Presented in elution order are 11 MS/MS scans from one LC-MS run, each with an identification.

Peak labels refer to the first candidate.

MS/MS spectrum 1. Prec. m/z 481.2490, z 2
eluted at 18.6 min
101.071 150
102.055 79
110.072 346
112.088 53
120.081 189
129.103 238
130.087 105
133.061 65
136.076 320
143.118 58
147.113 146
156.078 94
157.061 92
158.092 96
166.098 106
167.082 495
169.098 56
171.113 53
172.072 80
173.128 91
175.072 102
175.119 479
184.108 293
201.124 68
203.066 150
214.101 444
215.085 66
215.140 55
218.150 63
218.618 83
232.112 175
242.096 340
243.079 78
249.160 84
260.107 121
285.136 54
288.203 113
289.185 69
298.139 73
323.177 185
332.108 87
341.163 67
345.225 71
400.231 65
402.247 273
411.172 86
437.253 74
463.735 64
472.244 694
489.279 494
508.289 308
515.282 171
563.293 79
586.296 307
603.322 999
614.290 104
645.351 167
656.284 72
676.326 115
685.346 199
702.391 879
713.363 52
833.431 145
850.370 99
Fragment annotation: y1 175.12, y2 288.20, y3 345.23, y4 402.25, y5 489.28, y6 603.32, y7 702.39, y8 833.43, b2 260.11, y1-NH3 158.09, y6-NH3 586.30, b2-H2O 242.10, b2-NH3 243.08, b3-H2O 341.16, b7-H2O 656.28, a1 101.07, a2 232.11, precursor-H2O++ 472.24, int GI-CO 143.12, int GI 171.11, immonium R-NH3 112.09
Best hit: QMVNSGGIR [0.99]
PTMs: none
Monoisotopic mass: 960.4811 Da
Precursor error: +2.4 ppm
Bonds covered: 8 of 8
Stretches of unproven order: none

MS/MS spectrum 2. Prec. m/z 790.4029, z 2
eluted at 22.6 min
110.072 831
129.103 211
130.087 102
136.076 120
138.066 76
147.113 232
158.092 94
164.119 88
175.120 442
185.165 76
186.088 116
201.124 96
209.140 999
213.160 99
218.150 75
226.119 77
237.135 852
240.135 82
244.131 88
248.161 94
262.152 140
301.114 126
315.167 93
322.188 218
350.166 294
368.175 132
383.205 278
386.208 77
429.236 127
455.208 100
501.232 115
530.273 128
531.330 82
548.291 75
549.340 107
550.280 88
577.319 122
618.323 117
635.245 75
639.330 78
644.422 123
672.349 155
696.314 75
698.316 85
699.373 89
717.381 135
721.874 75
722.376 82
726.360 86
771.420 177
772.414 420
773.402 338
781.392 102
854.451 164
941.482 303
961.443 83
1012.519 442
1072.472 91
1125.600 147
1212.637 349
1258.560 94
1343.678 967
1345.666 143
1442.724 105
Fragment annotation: y1 175.12, y2 262.15, y5 618.32, y7 854.45, y8 941.48, y9 1012.52, y10 1125.60, y11 1212.64, y12 1343.68, y13++ 721.87, b2 237.14, b3 368.18, b4 455.21, b6 639.33, b7 726.36, y1-NH3 158.09, b3-H2O 350.17, b5-H2O 550.28, a2 209.14, int SI 201.12, immonium H 110.07, y13++ 13C 722.38
Best hit: HVMSIASHVVQESR [0.99]
PTMs: none
Monoisotopic mass: 1578.7937 Da
Precursor error: -1.5 ppm
Bonds covered: 10 of 13
Stretches of unproven order: H8-V9, V10-E12

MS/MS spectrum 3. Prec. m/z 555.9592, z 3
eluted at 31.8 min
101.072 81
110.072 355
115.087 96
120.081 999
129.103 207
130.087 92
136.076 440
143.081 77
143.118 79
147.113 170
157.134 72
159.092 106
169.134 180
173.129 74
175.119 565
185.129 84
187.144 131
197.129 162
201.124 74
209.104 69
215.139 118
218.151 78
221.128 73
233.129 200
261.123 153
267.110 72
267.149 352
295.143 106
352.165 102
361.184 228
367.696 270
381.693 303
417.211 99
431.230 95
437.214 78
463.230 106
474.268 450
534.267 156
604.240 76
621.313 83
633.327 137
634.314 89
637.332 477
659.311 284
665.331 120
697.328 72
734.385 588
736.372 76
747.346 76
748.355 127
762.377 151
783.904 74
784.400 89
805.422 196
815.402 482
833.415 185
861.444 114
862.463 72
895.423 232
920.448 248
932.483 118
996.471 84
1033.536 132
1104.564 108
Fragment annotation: y1 175.12, y3 361.18, y4 474.27, y5 637.33, y6 734.39, y6++ 367.70, y7 805.42, y8 920.45, y9 1033.54, y10 1104.56, y11++ 621.31, y14++ 783.90, b2 197.13, b8 861.44, b8++ 431.23, b9 932.48, a2 169.13, int AL-CO 157.13, int AL 185.13, int HA 209.10, int PY-CO 233.13, int PY 261.12, int EH 267.11, int VEHA 437.21, int PVEH 463.23, int PVEHA 534.27, immonium H 110.07, immonium Y 136.08, y14++ 13C 784.40
Best hit: VPVEHALDAPYLADR [0.99]
PTMs: none
Monoisotopic mass: 1664.8522 Da
Precursor error: +2.1 ppm
Bonds covered: 12 of 14
Stretches of unproven order: V3-E4, A13-D14

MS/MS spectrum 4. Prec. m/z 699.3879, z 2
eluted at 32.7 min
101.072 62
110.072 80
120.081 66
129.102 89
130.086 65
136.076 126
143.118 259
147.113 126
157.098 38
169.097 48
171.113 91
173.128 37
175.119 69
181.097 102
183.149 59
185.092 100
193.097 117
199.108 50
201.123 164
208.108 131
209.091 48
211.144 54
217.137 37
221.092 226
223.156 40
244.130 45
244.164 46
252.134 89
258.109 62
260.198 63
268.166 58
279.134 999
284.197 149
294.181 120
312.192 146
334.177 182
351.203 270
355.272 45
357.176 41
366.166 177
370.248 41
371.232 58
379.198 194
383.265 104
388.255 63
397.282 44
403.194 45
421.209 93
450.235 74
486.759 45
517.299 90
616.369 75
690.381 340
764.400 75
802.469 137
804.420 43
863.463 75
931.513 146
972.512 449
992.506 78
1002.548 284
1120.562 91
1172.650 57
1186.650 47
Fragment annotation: y1 147.11, y2 260.20, y3 388.26, y4 517.30, y5 616.37, y7 802.47, y8 931.51, y9 1002.55, y11 1172.65, y1-H2O 129.10, y1-NH3 130.09, y3-H2O 370.25, y3-NH3 371.23, b2-H2O 208.11, b2-NH3 209.09, b4-NH3 379.20, b5-NH3 450.24, b8-H2O 764.40, b9-H2O 863.46, b10-H2O 992.51, b11-H2O 1120.56, a1 101.07, precursor-H2O++ 690.38, int PAV 268.17, int VEQ 357.18
Best hit: QPAVAESVVEQIK [0.99]
PTMs: none
Monoisotopic mass: 1396.7562 Da
Precursor error: +3.6 ppm
Bonds covered: 9 of 12
Stretches of unproven order: Q1-P2, A3-V4, S7-V8

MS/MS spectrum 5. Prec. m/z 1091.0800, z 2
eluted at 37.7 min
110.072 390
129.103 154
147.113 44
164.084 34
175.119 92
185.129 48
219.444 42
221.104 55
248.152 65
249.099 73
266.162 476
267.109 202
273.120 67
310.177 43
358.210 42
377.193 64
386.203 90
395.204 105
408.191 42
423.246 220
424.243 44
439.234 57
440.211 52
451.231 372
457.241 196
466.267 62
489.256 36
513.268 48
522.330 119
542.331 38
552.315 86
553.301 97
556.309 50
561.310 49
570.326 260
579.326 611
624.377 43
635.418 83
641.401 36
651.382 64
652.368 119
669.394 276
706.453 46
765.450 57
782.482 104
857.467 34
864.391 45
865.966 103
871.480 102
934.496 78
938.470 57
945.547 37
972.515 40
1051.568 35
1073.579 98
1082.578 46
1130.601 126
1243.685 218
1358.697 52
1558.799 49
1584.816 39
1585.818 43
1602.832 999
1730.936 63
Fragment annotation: y1 175.12, y3 489.26, y7 871.48, y8 972.52, y9 1073.58, y10 1130.60, y11 1243.69, y12 1358.70, y14 1602.83, y15 1730.94, y15++ 865.97, y16++ 934.50, b2 185.13, b4 451.23, b5 579.33, b8 938.47, b9 1051.57, y14-H2O 1584.82, y14-NH3 1585.82, b5-H2O 561.31, precursor-NH3++ 1082.58, int EH-H2O 249.10, int HK 266.16, int EH 267.11, int EHK-H2O 377.19, int EHK 395.20, immonium H 110.07
Best hit: ALEHKPFDLGTTPTAIQWR [0.99]
PTMs: none
Monoisotopic mass: 2180.1378 Da
Precursor error: +3.5 ppm
Bonds covered: 12 of 18
Stretches of unproven order: A1-L2, P6-F7, P13-I16, Q17-W18

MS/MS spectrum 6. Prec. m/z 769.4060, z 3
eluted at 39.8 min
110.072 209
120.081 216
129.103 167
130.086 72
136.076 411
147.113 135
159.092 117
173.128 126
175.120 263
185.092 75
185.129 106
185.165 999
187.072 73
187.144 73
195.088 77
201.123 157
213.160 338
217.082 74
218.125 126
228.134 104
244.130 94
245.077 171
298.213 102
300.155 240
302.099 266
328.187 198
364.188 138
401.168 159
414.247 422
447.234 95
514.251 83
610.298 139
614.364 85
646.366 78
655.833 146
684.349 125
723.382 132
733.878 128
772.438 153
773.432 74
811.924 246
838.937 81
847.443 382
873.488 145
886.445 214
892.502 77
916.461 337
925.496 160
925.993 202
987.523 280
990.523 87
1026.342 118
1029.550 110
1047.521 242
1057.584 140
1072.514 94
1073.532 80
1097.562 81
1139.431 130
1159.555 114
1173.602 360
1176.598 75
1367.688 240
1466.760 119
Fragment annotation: y1 175.12, y4 414.25, y6 614.36, y8 772.44, y9 873.49, y10 987.52, y11 1173.60, y12++ 655.83, y13 1367.69, y14 1466.76, y14++ 733.88, y16++ 811.92, y17++ 847.44, y19++ 925.50, y21++ 1047.52, b2 213.16, b3 328.19, b5 514.25, b7 684.35, y17-NH3++ 838.94, a2 185.17, int EG 187.07, int GH 195.09, int DE-CO 217.08, int GVA 228.13, int DE 245.08, int DEG 302.10, int VDEG 401.17, immonium H 110.07, immonium W 159.09, y19++ 13C 925.99
Best hit: LVDEGVAGVVGHWNTGTSIPAAR [0.99]
PTMs: none
Monoisotopic mass: 2305.1815 Da
Precursor error: +6.4 ppm
Bonds covered: 16 of 22
Stretches of unproven order: L1-V2, G8-V9, G16-T17, S18-I19, P20-A22
Probably mixed in: SIYFIGANLNSGQR/2 at m/z 770.40, with b2 201.12, b3 364.19, y4 447.23, y9 916.46, y10 1029.55

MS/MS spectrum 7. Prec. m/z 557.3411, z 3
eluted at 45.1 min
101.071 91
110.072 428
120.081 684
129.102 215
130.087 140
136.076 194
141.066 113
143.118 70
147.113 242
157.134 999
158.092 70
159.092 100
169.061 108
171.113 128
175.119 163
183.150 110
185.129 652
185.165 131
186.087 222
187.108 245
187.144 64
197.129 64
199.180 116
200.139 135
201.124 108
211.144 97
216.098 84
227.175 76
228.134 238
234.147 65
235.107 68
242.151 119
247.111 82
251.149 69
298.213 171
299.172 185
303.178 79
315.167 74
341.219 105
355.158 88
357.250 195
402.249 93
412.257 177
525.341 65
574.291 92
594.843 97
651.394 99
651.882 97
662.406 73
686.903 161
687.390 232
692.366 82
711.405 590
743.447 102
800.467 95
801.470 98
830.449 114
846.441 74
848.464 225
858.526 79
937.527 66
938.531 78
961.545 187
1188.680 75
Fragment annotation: y1 147.11, y3 357.25, y6 711.41, y7 848.46, y8 961.55, y10 1188.68, y10++ 594.84, y12++ 686.90, y13++ 743.45, b2 185.13, b3 298.21, y1-H2O 129.10, y1-NH3 130.09, y7-H2O 830.45, a2 157.13, int PL-CO 183.15, int LL-CO 199.18, int LN-CO 200.14, int PL 211.14, int LL 227.18, int LN 228.13, int LH 251.15, int ALN 299.17, int LNI 341.22, int LALN 412.26, immonium Q 101.07, immonium H 110.07
Best hit: ALLALNILHPQEPLK [0.99]
PTMs: none
Monoisotopic mass: 1668.9927 Da
Precursor error: +5.3 ppm
Bonds covered: 8 of 14
Stretches of unproven order: A1-L2, A4-L5, N6-I7, P10-E12, P13-L14
Probably mixed in: ANVSQVMHIIGDVAGR/3 at m/z 556.30, with y1 175.12, b2 186.09, y3 303.18, y4 402.25, y6 574.29, y8 800.47, y9 937.53

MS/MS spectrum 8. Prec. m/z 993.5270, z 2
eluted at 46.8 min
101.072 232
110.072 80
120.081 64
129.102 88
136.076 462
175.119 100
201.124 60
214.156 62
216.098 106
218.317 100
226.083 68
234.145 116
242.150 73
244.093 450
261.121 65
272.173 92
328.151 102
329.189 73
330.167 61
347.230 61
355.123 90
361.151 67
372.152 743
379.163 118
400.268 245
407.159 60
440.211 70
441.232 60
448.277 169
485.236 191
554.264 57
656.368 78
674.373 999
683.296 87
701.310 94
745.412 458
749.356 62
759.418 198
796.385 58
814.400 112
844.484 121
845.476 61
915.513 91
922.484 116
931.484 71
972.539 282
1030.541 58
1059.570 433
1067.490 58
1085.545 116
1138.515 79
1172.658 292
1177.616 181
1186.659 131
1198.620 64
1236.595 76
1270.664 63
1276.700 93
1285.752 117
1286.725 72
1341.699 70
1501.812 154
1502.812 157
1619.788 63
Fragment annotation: y2 234.15, y3 347.23, y4 448.28, y6 674.37, y7 745.41, y8 844.48, y9 915.51, y10 972.54, y11 1059.57, y12 1172.66, y15 1501.81, b2 244.09, b3 372.15, b4 485.24, b6 701.31, b7 814.40, y1-H2O 129.10, y6-H2O 656.37, b2-H2O 226.08, b3-NH3 355.12, b6-H2O 683.30, b7-H2O 796.39, a2 216.10, int IS 201.12, int QI-CO 214.16, int QI 242.15, int PET 328.15, int ISE 330.17, int PETL 441.23, immonium Q 101.07, y15 13C 1502.81
Best hit: NEQISELLSGAVAPETLSK [0.99]
PTMs: none
Monoisotopic mass: 1985.0317 Da
Precursor error: +3.9 ppm
Bonds covered: 14 of 18
Stretches of unproven order: N1-E2, S5-E6, P14-E15, S18-K19
Probably mixed in: GDAYVTSDVGQHQMFAALYYPFDKPR/3 at m/z 992.81, with y1 175.12, y2 272.17, y3 400.27, b4 407.16, y6 759.42, y7 922.48, y8 1085.55, y9 1198.62

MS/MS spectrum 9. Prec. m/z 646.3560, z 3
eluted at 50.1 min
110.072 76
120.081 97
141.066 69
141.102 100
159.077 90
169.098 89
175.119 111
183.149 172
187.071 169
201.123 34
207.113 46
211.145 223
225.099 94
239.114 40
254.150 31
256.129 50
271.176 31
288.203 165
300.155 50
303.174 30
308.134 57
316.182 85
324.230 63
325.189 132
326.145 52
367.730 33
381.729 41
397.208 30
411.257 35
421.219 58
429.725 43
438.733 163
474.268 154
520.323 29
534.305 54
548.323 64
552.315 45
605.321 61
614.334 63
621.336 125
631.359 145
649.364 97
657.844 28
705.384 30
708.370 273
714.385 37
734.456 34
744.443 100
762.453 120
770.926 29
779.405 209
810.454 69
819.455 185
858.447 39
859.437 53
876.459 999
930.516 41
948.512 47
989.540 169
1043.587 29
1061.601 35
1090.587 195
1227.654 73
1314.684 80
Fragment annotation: y1 175.12, y2 288.20, y4 474.27, y5 621.34, y6 708.37, y7 779.41, y8 876.46, y8++ 438.73, y9 989.54, y10 1090.59, y11 1227.65, y11++ 614.33, y12 1314.68, y12++ 657.84, y13++ 714.39, y14++ 770.93, y15++ 819.46, b2 187.07, b3 300.16, b4 397.21, b9 948.51, b10 1061.60, y2-NH3 271.18, y8-H2O 858.45, y8-NH3 859.44, y8-H2O++ 429.73, y11-H2O++ 605.32, y13-H2O++ 705.38, y15-H2O++ 810.45, b10-H2O 1043.59, a2 159.08, int PA-CO 141.10, int PA 169.10, int LP-CO 183.15, int LS 201.12, int LP 211.15, int SH 225.10, int HT 239.11, int PAS 256.13, int SHT-H2O 308.13, int LPL 324.23, int SHT 326.15, int PLLS 411.26, int PLLSH 548.32, int PLLSHT 649.36, immonium H 110.07, immonium F 120.08
Best hit: ADLPLLSHTLPASFGELR [0.99]
PTMs: none
Monoisotopic mass: 1936.0418 Da
Precursor error: +2.2 ppm
Bonds covered: 15 of 17
Stretches of unproven order: A1-D2, G15-E16

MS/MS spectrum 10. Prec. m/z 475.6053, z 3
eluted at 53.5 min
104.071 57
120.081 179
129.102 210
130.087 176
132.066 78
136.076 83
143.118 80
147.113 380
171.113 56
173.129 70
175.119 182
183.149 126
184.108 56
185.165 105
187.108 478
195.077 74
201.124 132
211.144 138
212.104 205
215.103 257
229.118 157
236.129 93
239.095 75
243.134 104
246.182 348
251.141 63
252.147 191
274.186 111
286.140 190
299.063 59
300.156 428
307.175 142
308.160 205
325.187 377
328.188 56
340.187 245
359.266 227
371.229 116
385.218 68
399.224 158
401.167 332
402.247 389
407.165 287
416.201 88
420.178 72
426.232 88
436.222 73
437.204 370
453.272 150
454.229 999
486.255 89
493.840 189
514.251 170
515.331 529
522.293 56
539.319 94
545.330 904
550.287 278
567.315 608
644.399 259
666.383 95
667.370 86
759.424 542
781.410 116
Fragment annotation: y1 147.11, y2 246.18, y3 359.27, y5 545.33, y6 644.40, y7 759.42, b2 212.10, b3 325.19, b4 454.23, b5 567.32, b6 666.38, b7 781.41, y1-H2O 129.10, y1-NH3 130.09, b2-NH3 195.08, b3-H2O 307.18, b3-NH3 308.16, b4-H2O 436.22, b4-NH3 437.20, b5-NH3 550.29, a2 184.11, a4 426.23, a5 539.32, int VA-CO 143.12, int VA 171.11, int PL-CO 183.15, int VD-CO 187.11, int DL-CO 201.12, int PL 211.14, int VD 215.10, int DL 229.12, int LE 243.13, int DVA 286.14, int ADL 300.16, int LVD 328.19, int PLE 340.19, int VADL 399.22, int DVAD 401.17, int PLEL 453.27, int PLELVD 667.37
Best hit: NPLELVDVADLVK [0.99]
PTMs: none
Monoisotopic mass: 1423.7922 Da
Precursor error: +1.3 ppm
Bonds covered: 10 of 12
Stretches of unproven order: N1-P2, A9-D10

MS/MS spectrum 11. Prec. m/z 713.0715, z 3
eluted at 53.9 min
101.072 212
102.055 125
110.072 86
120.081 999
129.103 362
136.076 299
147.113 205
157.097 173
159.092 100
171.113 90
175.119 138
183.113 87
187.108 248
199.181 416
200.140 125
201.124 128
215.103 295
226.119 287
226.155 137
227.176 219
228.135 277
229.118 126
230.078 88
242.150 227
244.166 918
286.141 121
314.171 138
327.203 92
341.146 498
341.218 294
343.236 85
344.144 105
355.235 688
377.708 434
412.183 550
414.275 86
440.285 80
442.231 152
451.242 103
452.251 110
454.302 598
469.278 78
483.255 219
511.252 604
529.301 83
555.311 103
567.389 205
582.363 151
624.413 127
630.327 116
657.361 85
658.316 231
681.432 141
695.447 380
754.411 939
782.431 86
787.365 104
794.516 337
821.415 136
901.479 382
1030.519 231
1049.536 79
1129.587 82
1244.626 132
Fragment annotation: y1 147.11, y2 244.17, y3 343.24, y4 414.28, y5 529.30, y6 657.36, y7 754.41, y7++ 377.71, y8 901.48, y8++ 451.24, y9 1030.52, y10 1129.59, y11 1244.63, b2 227.18, b3 355.24, b4 454.30, b5 567.39, b6 624.41, b7 695.45, b8 794.52, y1-H2O 129.10, y2-H2O 226.16, y8-H2O++ 442.23, a2 199.18, int IG 171.11, int VD-CO 187.11, int QV-CO 200.14, int VE-CO 201.12, int VD 215.10, int PQ 226.12, int QV 228.14, int VE 229.12, int IQ 242.15, int DAV 286.14, int VVD 314.17, int GAVV 327.20, int PQD 341.15, int IQV 341.22, int DVE 344.14, int PQDA 412.18, int PQDAV 511.25, immonium Q 101.07, immonium E 102.06, immonium F 120.08
Best hit: IIQVIGAVVDVEFPQDAVPK [0.99]
PTMs: none
Monoisotopic mass: 2136.1831 Da
Precursor error: +4.5 ppm
Bonds covered: 18 of 19
Stretches of unproven order: none

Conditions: The digesting enzyme was trypsin. The instrument was Q Exactive.